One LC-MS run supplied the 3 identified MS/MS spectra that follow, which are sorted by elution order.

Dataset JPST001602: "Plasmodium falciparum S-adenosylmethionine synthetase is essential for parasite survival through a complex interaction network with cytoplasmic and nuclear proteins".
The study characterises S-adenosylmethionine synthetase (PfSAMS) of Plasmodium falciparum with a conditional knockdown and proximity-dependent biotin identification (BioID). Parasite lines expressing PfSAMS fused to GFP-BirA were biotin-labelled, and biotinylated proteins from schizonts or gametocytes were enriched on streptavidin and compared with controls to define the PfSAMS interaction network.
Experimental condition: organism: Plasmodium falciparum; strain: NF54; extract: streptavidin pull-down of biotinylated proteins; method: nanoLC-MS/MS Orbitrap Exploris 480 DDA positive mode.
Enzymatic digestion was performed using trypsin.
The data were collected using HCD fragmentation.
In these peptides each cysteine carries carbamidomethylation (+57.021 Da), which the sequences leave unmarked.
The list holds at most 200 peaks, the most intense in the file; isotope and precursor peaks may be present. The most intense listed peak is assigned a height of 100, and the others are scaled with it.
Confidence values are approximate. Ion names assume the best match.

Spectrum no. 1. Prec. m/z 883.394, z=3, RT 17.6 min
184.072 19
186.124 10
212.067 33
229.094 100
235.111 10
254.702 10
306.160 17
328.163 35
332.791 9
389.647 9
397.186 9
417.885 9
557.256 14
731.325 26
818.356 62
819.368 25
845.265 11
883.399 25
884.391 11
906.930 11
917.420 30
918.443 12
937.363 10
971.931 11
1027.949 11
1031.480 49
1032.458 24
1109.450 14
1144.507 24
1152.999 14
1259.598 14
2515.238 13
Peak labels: 306.160 [y(2)], 557.256 [y(4)], 731.325 [y(6)], 818.356 [y(7)], 917.420 [y(8)], 1031.480 [y(9)], 971.931 [y(17)^2+], 229.094 [b(2)], 328.163 [b(3)], 212.067 [b(2)-NH3], 397.186 [b(4)-H2O]
Putative IDs: {"NNVSYQNNNNNNNINVSSSNHMR": "90%"}
Bond coverage: 9 of 22
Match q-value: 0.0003

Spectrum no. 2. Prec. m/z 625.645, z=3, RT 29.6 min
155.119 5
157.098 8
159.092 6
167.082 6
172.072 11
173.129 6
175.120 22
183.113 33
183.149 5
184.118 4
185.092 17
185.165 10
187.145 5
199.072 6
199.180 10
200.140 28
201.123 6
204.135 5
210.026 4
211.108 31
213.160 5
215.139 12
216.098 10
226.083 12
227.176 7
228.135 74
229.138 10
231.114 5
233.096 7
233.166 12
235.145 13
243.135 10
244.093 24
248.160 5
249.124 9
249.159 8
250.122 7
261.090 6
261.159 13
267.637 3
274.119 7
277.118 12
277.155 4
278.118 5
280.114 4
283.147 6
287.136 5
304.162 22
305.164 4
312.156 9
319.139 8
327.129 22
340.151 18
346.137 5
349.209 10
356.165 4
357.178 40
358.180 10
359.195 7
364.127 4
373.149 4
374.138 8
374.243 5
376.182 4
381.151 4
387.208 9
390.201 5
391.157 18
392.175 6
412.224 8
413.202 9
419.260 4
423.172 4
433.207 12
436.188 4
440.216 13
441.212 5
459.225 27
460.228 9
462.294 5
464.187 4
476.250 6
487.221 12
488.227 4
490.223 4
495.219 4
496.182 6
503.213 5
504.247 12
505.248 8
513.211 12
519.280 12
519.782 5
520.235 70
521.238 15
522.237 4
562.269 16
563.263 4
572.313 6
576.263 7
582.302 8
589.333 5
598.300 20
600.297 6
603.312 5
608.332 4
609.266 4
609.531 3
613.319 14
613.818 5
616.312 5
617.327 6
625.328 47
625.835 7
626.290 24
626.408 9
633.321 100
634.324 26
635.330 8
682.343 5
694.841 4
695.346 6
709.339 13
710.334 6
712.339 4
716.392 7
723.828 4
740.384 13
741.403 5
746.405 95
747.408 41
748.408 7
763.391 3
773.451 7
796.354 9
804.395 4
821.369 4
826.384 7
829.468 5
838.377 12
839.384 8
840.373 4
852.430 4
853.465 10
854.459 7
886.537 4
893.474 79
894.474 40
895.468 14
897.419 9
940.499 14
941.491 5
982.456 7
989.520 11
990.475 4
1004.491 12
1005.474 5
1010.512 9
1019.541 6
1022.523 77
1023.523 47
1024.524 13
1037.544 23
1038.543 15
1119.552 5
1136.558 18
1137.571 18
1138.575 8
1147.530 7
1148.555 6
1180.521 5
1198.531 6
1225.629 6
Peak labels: 248.160 [y(2)], 349.209 [y(3)], 462.294 [y(4)], 740.384 [y(6)], 853.465 [y(7)], 940.499 [y(8)], 1037.544 [y(9)], 519.280 [y(9)^2+], 562.269 [b(5)], 709.339 [b(6)], 838.377 [b(7)], 608.332 [y(5)-NH3], 1019.541 [y(9)-H2O], 157.098 [b(3)-H2O^2+], 519.782 [y(9)^2+ M+1], 839.384 [b(7) M+1], 1038.543 [y(9) M+1]
Putative IDs: {"KTTACFEPSLDYITTK": "90%"}
Bond coverage: 9 of 15
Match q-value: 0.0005
Probable co-eluting peptide: GNFLFTSESVNEGHPDK (3+), giving 172.072 [b(2)], 319.139 [b(3)], 359.195 [y(3)], 982.456 [y(9)], 1198.531 [y(11)]

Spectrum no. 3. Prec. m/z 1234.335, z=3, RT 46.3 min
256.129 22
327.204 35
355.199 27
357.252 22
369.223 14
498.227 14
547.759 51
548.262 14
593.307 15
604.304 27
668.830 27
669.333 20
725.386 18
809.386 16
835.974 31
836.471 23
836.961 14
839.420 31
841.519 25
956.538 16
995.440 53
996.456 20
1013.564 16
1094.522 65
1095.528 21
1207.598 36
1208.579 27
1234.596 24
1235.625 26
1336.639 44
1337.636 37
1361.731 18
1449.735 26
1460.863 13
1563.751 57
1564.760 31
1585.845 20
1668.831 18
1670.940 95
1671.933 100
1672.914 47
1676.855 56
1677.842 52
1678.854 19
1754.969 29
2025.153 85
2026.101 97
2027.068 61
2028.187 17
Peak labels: 357.252 [y(3)], 841.519 [y(7)], 956.538 [y(8)], 1361.731 [y(11)], 1670.940 [y(14)], 835.974 [y(14)^2+], 2025.153 [y(18)], 593.307 [b(5)], 809.386 [b(7)], 995.440 [b(9)], 498.227 [b(9)^2+], 1094.522 [b(10)], 547.759 [b(10)^2+], 1207.598 [b(11)], 604.304 [b(11)^2+], 1336.639 [b(12)], 668.830 [b(12)^2+], 1449.735 [b(13)], 1563.751 [b(14)], 1676.855 [b(15)], 256.129 [internal PTG], 355.199 [internal PTGV], 548.262 [b(10)^2+ M+1], 669.333 [b(12)^2+ M+1], 836.471 [y(14)^2+ M+1], 1095.528 [b(10) M+1], 1337.636 [b(12) M+1], 1564.760 [b(14) M+1], 1671.933 [y(14) M+1]
Putative IDs: {"HLDNLSEADVLELNIPTGVPLVYELDENLKPIK": "90%"}
Bond coverage: 14 of 32
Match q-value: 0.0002